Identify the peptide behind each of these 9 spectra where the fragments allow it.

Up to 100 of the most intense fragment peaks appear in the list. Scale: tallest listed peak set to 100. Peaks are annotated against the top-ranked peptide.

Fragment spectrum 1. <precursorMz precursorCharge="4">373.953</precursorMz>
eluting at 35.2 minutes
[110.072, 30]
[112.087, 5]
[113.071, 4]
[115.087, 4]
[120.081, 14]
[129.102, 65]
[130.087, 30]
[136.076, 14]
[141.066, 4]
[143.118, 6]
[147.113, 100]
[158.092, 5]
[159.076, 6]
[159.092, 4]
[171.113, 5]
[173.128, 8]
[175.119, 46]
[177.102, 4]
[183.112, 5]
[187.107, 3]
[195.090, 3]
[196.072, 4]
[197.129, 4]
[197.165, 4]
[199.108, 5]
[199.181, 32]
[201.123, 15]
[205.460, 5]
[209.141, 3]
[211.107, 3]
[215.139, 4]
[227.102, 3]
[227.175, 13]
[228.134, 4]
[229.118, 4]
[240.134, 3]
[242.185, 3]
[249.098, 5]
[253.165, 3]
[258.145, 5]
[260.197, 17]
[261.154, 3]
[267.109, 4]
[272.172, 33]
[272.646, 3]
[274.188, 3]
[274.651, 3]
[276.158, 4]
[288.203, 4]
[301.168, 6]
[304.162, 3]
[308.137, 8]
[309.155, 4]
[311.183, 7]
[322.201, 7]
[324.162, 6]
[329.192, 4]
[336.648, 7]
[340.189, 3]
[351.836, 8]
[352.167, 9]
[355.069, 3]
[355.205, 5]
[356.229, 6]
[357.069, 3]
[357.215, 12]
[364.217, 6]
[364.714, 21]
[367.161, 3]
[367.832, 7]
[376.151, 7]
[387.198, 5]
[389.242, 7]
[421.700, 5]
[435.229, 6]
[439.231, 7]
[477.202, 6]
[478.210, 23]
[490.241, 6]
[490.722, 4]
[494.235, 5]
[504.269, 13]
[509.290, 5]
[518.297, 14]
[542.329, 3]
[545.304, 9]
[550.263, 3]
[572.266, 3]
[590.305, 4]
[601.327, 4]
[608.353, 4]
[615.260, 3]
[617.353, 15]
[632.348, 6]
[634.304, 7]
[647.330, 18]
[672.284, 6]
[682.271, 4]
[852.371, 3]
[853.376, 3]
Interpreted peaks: 147.113 [y_1]; 322.201 [y_5 2+]; 267.109 [b_2]; 494.235 [b_4]; 304.162 [b_5 2+]; 129.102 [y_1-H2O]; 130.087 [y_1-NH3]; 435.229 [y_7-NH3 2+]; 249.098 [b_2-H2O]; 110.072 [Imm-H]; 112.087 [Imm-R-NH3]
Proposed peptide: EHLNIQDPDKRK
Certainty: 0.45
Lower-ranked matches: KFLEEQEITDLK (prob. 0.10)
Measured neutral mass: 1491.783 Da

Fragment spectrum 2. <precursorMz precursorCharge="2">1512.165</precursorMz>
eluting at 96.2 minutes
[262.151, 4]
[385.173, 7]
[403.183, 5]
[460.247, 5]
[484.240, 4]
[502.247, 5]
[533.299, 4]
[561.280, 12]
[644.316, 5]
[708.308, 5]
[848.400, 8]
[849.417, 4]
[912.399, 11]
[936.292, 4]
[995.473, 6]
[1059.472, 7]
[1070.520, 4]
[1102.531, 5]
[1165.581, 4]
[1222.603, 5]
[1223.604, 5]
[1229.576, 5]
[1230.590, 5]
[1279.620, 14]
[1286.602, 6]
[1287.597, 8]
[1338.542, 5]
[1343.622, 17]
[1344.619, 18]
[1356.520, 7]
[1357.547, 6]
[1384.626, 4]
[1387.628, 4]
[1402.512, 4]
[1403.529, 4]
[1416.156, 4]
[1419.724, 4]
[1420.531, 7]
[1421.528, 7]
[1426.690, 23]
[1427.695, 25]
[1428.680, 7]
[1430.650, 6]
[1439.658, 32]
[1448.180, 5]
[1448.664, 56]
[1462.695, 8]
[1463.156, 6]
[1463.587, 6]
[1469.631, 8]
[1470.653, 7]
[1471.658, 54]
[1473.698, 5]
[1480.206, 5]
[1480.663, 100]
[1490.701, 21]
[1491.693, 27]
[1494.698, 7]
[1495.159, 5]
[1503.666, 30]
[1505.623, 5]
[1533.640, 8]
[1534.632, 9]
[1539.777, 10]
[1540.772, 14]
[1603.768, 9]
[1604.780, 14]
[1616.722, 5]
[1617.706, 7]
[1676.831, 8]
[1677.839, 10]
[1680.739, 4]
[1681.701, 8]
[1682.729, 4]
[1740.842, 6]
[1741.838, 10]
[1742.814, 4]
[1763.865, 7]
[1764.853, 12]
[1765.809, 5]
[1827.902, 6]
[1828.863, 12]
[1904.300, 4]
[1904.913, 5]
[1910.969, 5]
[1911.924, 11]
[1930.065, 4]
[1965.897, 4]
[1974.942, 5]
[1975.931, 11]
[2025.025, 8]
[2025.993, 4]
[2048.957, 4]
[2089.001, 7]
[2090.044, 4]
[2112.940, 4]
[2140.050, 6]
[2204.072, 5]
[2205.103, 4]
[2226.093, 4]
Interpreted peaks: 262.151 [y_2]; 561.280 [y_5]; 708.308 [y_6]; 912.399 [y_8]; 1059.472 [y_9]; 1229.576 [y_11]; 1286.602 [y_12]; 1343.622 [y_13]; 1490.701 [y_14]; 1603.768 [y_15]; 1740.842 [y_16]; 1974.942 [y_18]; 936.292 [b_11]; 1420.531 [b_15]; 1533.640 [b_16]; 644.316 [y_6-CH4SO]; 848.400 [y_8-CH4SO]; 995.473 [y_9-CH4SO]; 1165.581 [y_11-CH4SO]; 1222.603 [y_12-CH4SO]; 1279.620 [y_13-CH4SO]; 1426.690 [y_14-CH4SO]; 1539.777 [y_15-CH4SO]; 1676.831 [y_16-CH4SO]; 1763.865 [y_17-CH4SO]; 1402.512 [b_15-H2O]; 1469.631 [b_16-CH4SO]; 1503.666 [parent-NH3 2+]; 1223.604 [y_12-CH4SO iso1]; 1230.590 [y_11 iso1]; 1287.597 [y_12 iso1]; 1344.619 [y_13 iso1]; 1421.528 [b_15 iso1]; 1427.695 [y_14-CH4SO iso1]; 1491.693 [y_14 iso1]; 1534.632 [b_16 iso1]; 1540.772 [y_15-CH4SO iso1]; 1604.780 [y_15 iso1]; 1677.839 [y_16-CH4SO iso1]; 1741.838 [y_16 iso1]; 1764.853 [y_17-CH4SO iso1]; 1975.931 [y_18 iso1]
Proposed peptide: EGSGGGGGM[+15.9949]DDIFSHIFGGGLFGFM[+15.9949]GNQSR
Certainty: 0.90
Lower-ranked matches: none found
Share of listed intensity explained: 45% | Measured neutral mass: 3022.315 Da

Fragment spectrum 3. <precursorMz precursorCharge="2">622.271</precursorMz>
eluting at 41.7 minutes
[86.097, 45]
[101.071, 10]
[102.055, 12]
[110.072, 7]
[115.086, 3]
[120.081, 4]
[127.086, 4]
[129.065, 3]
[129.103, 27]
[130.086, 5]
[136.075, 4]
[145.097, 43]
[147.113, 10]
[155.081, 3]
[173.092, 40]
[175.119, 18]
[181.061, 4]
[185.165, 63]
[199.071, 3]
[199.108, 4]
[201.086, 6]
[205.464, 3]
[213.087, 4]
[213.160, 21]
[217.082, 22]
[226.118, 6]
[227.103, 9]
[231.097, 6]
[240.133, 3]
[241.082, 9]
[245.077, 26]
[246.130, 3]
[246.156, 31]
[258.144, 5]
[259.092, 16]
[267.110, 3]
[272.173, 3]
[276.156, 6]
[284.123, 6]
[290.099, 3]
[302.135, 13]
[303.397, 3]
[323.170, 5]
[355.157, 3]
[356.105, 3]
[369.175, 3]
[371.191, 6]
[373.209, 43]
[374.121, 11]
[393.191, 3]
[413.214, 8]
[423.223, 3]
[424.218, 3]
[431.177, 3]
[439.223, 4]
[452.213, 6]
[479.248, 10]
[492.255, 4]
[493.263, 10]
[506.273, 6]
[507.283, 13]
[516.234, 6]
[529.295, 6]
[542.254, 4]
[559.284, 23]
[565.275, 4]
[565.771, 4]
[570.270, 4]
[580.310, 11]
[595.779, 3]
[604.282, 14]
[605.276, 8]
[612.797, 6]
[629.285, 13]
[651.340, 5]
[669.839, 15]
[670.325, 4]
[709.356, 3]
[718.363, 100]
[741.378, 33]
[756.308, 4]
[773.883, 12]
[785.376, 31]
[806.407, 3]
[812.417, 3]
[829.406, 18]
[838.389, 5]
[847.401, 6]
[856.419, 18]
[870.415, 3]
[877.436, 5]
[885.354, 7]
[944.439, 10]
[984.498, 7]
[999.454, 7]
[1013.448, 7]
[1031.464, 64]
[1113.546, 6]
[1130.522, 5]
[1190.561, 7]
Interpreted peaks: 147.113 [y_1]; 276.156 [y_2]; 373.209 [y_3]; 529.295 [y_5]; 741.378 [y_7]; 371.191 [y_7 2+]; 870.415 [y_8]; 999.454 [y_9]; 245.077 [b_2]; 374.121 [b_3]; 129.103 [y_1-H2O]; 130.086 [y_1-NH3]; 258.144 [y_2-H2O]; 356.105 [b_3-H2O]; 217.082 [a_2]; 102.055 [Imm-E]
Proposed peptide: DEEEPDGVPEK
Certainty: 0.99
Lower-ranked matches: none found
Share of listed intensity explained: 19% | Measured neutral mass: 1242.527 Da

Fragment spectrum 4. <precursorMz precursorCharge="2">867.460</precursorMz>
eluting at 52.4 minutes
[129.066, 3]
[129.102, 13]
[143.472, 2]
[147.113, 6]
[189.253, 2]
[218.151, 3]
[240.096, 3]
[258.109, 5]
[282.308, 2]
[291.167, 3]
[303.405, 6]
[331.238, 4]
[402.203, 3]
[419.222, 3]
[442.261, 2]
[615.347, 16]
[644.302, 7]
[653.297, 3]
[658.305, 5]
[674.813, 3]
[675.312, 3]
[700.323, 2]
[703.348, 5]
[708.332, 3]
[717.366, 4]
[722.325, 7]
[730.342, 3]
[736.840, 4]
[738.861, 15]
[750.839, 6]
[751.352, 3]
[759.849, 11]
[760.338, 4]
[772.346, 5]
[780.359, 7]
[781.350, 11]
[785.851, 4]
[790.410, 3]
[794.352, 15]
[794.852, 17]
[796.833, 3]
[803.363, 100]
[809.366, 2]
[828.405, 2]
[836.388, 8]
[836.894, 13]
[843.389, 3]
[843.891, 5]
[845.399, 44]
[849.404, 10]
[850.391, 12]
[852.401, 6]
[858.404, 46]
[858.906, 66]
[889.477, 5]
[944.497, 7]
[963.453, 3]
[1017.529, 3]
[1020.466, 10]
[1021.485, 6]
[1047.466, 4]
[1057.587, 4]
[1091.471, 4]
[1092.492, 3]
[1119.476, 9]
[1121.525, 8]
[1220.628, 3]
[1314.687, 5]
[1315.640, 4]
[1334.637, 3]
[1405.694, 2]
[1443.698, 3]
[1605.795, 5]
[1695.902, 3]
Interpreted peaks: 147.113 [y_1]; 218.151 [y_2]; 331.238 [y_3]; 717.366 [y_6]; 944.497 [y_8]; 1057.587 [y_9]; 1314.687 [y_11]; 1605.795 [y_13]; 790.410 [b_6]; 889.477 [b_7]; 1017.529 [b_8]; 129.102 [y_1-H2O]; 442.261 [y_4-H2O]; 828.405 [y_7-NH3]
Proposed peptide: KYQEQLVQEQELAK
Certainty: 0.90
Lower-ranked matches: none found
Share of listed intensity explained: 10% | Measured neutral mass: 1732.905 Da

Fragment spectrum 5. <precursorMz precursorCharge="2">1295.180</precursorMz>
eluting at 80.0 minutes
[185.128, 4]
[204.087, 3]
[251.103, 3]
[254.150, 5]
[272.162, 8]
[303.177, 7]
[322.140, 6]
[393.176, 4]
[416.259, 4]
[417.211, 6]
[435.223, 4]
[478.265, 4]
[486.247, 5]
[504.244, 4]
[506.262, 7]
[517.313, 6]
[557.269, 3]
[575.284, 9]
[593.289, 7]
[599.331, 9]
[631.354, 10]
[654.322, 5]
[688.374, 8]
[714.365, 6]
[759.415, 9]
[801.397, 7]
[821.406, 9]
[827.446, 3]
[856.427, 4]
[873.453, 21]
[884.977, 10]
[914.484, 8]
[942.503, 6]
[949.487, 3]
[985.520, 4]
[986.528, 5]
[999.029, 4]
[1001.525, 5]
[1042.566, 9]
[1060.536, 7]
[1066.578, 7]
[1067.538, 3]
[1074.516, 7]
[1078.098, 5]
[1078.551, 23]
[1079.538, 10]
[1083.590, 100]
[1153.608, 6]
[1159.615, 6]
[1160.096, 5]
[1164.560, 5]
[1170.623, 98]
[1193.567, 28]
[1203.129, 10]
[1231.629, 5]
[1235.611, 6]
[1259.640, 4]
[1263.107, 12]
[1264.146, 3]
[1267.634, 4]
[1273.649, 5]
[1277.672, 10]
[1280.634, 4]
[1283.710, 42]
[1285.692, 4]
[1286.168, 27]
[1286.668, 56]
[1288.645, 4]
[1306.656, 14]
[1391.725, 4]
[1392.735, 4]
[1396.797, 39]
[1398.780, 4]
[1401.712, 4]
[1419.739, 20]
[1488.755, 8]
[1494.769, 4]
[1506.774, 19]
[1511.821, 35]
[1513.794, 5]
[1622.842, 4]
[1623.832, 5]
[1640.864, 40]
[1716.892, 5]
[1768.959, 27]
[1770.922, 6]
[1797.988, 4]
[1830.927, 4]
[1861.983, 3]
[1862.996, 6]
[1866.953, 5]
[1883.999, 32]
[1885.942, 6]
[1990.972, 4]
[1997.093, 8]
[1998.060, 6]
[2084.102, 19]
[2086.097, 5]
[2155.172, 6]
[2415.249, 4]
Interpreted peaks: 303.177 [y_2]; 416.259 [y_3]; 517.313 [y_4]; 631.354 [y_5]; 759.415 [y_6]; 873.453 [y_7]; 986.528 [y_8]; 1083.590 [y_9]; 1170.623 [y_10]; 1283.710 [y_11]; 1396.797 [y_12]; 1511.821 [y_13]; 1640.864 [y_14]; 1768.959 [y_15]; 884.977 [y_15 2+]; 1883.999 [y_16]; 942.503 [y_16 2+]; 1997.093 [y_17]; 999.029 [y_17 2+]; 2084.102 [y_18]; 1042.566 [y_18 2+]; 2155.172 [y_19]; 1159.615 [y_20 2+]; 1203.129 [y_21 2+]; 1259.640 [y_22 2+]; 185.128 [b_2]; 272.162 [b_3]; 435.223 [b_4]; 506.262 [b_5]; 593.289 [b_6]; 821.406 [b_8]; 949.487 [b_9]; 1078.551 [b_10]; 1193.567 [b_11]; 1306.656 [b_12]; 1419.739 [b_13]; 1506.774 [b_14]; 1716.892 [b_16]; 1830.927 [b_17]; 2415.249 [b_22]; 856.427 [y_7-NH3]; 1066.578 [y_9-NH3]; 1153.608 [y_10-NH3]; 1494.769 [y_13-NH3]; 1622.842 [y_14-H2O]; 1623.832 [y_14-NH3]; 1866.953 [y_16-NH3]; 254.150 [b_3-H2O]; 417.211 [b_4-H2O]; 575.284 [b_6-H2O]; 688.374 [b_7-H2O]; 1060.536 [b_10-H2O]; 1288.645 [b_12-H2O]; 1401.712 [b_13-H2O]; 1488.755 [b_14-H2O]; 478.265 [a_5]; 1286.168 [parent-H2O 2+]; 1286.668 [parent-NH3 2+]; 251.103 [internal SY]; 322.140 [internal SYA]
Proposed peptide: ALSYASLDKEDLLSPINQNTLQR
Certainty: 0.99
Lower-ranked matches: none found
Share of listed intensity explained: 81% | Measured neutral mass: 2588.345 Da

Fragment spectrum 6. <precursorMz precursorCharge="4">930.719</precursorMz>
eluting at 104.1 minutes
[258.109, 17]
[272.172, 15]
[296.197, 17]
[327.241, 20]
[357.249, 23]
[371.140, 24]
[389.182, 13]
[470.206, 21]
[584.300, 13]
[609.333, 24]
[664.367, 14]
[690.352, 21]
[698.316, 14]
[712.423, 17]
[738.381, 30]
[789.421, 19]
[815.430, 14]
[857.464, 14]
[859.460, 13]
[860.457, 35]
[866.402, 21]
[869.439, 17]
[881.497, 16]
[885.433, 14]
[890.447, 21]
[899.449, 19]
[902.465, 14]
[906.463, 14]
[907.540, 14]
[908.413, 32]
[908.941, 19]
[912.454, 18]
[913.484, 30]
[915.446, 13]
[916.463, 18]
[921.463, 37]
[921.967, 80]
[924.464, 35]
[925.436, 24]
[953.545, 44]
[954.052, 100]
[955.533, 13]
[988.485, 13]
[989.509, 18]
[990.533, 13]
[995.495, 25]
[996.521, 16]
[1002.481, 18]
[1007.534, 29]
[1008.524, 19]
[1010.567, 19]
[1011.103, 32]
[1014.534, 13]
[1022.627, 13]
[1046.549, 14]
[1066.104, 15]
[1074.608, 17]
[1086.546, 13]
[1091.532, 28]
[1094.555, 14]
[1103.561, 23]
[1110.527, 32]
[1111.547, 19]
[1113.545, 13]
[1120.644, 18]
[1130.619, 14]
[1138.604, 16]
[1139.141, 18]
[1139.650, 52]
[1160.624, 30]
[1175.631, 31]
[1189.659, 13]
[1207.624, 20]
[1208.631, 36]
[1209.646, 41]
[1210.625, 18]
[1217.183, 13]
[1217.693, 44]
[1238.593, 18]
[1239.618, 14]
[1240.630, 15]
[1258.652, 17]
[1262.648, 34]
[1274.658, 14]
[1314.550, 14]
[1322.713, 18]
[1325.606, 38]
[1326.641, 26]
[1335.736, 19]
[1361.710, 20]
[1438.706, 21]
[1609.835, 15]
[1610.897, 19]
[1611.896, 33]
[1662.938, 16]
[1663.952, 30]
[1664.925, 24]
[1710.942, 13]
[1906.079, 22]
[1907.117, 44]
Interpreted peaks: 609.333 [y_5]; 738.381 [y_6]; 924.464 [y_7]; 995.495 [y_8]; 1110.527 [y_9]; 1238.593 [y_10]; 1325.606 [y_11]; 1438.706 [y_12]; 1091.532 [y_19 2+]; 916.463 [y_33 4+]; 690.352 [b_7]; 789.421 [b_8]; 860.457 [b_9]; 1007.534 [b_10]; 906.463 [y_7-H2O]; 989.509 [b_10-H2O]
Proposed peptide: GHPLGDIVAFLTSTEPQYGQGILSQDAWESLFSR
Certainty: 0.90
Lower-ranked matches: none found
Share of listed intensity explained: 18% | Measured neutral mass: 3718.847 Da

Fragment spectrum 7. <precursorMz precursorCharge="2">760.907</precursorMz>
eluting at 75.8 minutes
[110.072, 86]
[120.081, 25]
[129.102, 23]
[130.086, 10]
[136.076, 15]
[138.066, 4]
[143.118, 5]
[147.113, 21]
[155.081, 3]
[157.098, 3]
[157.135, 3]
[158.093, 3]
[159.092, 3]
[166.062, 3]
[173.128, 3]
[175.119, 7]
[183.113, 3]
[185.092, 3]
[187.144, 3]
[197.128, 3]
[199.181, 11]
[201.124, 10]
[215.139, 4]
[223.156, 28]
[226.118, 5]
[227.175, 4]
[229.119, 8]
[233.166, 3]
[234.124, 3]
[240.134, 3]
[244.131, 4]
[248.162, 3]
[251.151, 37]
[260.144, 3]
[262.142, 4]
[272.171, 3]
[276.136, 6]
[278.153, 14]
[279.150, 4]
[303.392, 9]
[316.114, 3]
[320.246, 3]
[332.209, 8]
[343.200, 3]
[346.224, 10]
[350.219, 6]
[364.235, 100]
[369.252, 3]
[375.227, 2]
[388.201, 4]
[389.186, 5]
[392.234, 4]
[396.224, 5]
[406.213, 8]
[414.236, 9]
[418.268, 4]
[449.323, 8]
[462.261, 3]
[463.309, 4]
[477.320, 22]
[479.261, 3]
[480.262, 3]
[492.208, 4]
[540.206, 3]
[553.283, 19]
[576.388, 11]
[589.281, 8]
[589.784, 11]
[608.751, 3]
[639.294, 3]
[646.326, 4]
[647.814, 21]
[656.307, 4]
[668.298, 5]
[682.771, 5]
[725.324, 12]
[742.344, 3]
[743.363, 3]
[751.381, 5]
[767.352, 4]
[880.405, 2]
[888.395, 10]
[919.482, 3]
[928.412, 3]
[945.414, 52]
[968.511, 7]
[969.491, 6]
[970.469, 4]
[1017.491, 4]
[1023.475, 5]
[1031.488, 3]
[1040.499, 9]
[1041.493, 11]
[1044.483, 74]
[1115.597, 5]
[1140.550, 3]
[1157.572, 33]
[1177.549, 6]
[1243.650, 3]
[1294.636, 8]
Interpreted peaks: 147.113 [y_1]; 278.153 [y_2]; 406.213 [y_3]; 553.283 [y_4]; 668.298 [y_5]; 725.324 [y_6]; 888.395 [y_7]; 945.414 [y_8]; 1044.483 [y_9]; 1157.572 [y_10]; 1294.636 [y_11]; 647.814 [y_11 2+]; 227.175 [b_2]; 364.235 [b_3]; 477.320 [b_4]; 576.388 [b_5]; 968.511 [b_9]; 1115.597 [b_10]; 1243.650 [b_11]; 129.102 [y_1-H2O]; 130.086 [y_1-NH3]; 260.144 [y_2-H2O]; 388.201 [y_3-H2O]; 389.186 [y_3-NH3]; 1140.550 [y_10-NH3]; 639.294 [y_11-NH3 2+]; 346.224 [b_3-H2O]; 199.181 [a_2]; 449.323 [a_4]; 157.098 [internal VG]; 223.156 [internal LH-CO]; 251.151 [internal LH]; 276.136 [internal FQ]; 350.219 [internal HIV]; 110.072 [Imm-H]; 120.081 [Imm-F]; 136.076 [Imm-Y]
Proposed peptide: LLHIVGYGDFQMK
Certainty: 0.99
Lower-ranked matches: none found
Share of listed intensity explained: 72% | Measured neutral mass: 1519.799 Da

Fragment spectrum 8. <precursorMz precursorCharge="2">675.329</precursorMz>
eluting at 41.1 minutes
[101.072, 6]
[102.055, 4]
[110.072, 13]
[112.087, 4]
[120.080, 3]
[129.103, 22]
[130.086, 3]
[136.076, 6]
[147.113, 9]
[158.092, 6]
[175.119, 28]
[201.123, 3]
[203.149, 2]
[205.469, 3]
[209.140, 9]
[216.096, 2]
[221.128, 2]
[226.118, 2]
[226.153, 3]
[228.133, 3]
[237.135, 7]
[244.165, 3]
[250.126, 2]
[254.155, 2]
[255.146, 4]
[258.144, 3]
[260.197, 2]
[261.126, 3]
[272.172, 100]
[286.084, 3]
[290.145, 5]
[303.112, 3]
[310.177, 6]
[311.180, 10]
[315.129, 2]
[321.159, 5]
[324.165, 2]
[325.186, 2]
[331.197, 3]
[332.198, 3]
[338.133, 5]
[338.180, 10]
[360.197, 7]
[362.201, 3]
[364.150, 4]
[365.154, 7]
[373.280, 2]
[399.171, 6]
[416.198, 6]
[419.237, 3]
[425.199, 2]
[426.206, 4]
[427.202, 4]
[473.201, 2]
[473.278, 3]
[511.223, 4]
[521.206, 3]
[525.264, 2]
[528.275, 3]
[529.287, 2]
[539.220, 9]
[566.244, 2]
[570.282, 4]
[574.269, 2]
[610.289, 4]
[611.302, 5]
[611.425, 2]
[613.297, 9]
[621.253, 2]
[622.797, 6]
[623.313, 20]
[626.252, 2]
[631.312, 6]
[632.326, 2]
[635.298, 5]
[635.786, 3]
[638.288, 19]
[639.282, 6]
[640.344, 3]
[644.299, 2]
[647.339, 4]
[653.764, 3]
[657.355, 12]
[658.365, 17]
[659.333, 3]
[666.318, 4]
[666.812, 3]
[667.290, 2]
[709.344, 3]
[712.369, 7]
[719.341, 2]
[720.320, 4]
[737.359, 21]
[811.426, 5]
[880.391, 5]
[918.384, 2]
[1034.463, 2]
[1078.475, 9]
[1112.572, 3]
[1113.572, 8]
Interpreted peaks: 175.119 [y_1]; 272.172 [y_2]; 613.297 [y_5]; 712.369 [y_6]; 811.426 [y_7]; 315.129 [b_3]; 539.220 [b_5]; 638.288 [b_6]; 737.359 [b_7]; 1078.475 [b_10]; 255.146 [y_2-NH3]; 574.269 [y_10-NH3 2+]; 521.206 [b_5-H2O]; 621.253 [b_6-NH3]; 719.341 [b_7-H2O]; 720.320 [b_7-NH3]; 158.092 [a_2]; 511.223 [a_5]; 610.289 [a_6]; 666.318 [parent-H2O 2+]; 666.812 [parent-NH3 2+]; 209.140 [internal HV-CO]; 237.135 [internal HV]; 324.165 [internal SHV]; 102.055 [Imm-E]; 110.072 [Imm-H]; 112.087 [Imm-R-NH3]
Proposed peptide: NAESHVVPEDPR
Certainty: 0.99
Lower-ranked matches: none found
Share of listed intensity explained: 46% | Measured neutral mass: 1348.643 Da

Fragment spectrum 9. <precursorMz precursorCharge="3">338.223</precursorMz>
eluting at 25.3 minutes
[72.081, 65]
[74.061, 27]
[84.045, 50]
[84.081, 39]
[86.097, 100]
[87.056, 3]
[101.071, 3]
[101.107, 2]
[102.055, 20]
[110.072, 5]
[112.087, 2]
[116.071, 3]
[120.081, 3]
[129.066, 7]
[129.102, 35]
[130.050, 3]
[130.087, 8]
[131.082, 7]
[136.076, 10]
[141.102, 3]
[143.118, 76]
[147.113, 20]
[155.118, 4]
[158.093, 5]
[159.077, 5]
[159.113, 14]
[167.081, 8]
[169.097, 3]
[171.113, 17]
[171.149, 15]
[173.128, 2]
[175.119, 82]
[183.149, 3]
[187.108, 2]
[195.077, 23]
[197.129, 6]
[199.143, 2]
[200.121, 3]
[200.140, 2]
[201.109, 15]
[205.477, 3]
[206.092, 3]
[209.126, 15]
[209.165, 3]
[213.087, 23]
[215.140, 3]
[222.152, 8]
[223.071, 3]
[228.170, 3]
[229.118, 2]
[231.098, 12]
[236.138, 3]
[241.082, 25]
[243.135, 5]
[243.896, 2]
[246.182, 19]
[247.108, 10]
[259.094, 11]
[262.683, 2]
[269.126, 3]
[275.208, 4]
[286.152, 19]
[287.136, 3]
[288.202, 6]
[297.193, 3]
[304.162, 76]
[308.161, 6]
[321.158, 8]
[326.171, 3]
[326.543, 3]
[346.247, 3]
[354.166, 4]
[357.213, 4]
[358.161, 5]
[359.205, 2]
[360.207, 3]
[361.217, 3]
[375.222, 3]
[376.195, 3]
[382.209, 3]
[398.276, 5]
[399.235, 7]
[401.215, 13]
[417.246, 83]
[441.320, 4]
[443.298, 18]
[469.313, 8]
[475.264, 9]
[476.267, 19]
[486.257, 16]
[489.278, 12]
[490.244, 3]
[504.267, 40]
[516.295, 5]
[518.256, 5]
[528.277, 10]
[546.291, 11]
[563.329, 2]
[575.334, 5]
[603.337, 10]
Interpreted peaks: 147.113 [y_1]; 74.061 [y_1 2+]; 275.208 [y_2]; 346.247 [y_3]; 443.298 [y_4]; 222.152 [y_4 2+]; 228.170 [b_2]; 398.276 [b_4]; 469.313 [b_5]; 129.102 [y_1-H2O]; 130.087 [y_1-NH3]; 141.102 [b_3-H2O 2+]; 361.217 [b_8-NH3 2+]; 101.107 [a_1]; 441.320 [a_5]; 72.081 [Imm-V]; 84.081 [Imm-K-NH3]
Proposed peptide: KVAVATPAKK
Certainty: 0.90
Lower-ranked matches: none found
Share of listed intensity explained: 19% | Measured neutral mass: 1011.647 Da

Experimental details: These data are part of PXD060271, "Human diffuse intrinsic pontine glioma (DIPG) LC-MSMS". Organism: Homo sapiens. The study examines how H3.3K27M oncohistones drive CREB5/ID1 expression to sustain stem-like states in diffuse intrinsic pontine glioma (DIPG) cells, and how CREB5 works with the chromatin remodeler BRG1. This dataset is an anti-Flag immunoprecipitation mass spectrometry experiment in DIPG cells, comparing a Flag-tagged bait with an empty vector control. Conditions of this sample: material: cells; extract: anti-Flag immunoprecipitation. Protease for the digest: trypsin. Run on Q Exactive HF, fragmented with HCD.